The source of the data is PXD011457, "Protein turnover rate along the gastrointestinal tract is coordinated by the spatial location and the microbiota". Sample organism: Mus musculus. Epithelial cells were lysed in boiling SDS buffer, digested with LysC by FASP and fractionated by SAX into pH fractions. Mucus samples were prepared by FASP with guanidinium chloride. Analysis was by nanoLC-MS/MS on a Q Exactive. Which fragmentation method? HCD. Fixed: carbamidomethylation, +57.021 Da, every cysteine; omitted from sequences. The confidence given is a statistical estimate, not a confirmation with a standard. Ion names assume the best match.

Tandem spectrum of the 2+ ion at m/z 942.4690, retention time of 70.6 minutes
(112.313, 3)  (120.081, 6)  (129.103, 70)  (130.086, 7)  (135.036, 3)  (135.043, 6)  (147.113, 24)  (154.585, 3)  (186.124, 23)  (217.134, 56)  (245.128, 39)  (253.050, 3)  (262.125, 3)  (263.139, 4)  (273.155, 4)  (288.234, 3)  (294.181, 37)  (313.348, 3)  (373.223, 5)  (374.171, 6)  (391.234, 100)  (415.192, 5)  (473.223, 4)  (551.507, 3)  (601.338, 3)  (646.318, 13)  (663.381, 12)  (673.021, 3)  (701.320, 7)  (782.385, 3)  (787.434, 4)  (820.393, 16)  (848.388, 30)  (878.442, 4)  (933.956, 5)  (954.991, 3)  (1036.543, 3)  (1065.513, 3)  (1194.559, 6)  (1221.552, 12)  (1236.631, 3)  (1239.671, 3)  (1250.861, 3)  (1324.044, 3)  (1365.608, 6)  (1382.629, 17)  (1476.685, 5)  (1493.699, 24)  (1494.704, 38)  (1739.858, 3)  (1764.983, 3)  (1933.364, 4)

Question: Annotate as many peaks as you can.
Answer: 147.113 is y1; 294.181 is y2; 391.234 is y3; 663.381 is y6; 1036.543 is y9; 415.192 is b3; 701.320 is b6; 848.388 is b7; 473.223 is b8^2; 1221.552 is b10; 1365.608 is b12; 1493.699 is b13; 129.103 is y1-18; 130.086 is y1-17; 373.223 is y3-18; 1236.631 is y11-18; 1476.685 is b13-17; 820.393 is a7; 933.956 is prec-17^2; 186.124 is internal-GK; 217.134 is internal-FP-28; 245.128 is internal-FP; 273.155 is internal-SGK; 374.171 is internal-PFE; 646.318 is internal-PFESGK; 120.081 is immonium F; 1494.704 is b13 iso1

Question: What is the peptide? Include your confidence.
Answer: EERQSAFPFESGKPFK [firm, 99%]

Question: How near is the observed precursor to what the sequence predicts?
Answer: Error in ppm: +1.1 (calculated m/z 942.4680).

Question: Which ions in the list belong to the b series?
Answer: b3, b6, b7, b8, b10, b12 and b13.

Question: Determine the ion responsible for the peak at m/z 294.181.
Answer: m/z 294.181: y2, the last 2 residues (FK), charge 1+.

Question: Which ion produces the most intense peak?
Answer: m/z: 391.234 | Ion: y3 | Description: the last 3 residues (PFK), charge 1+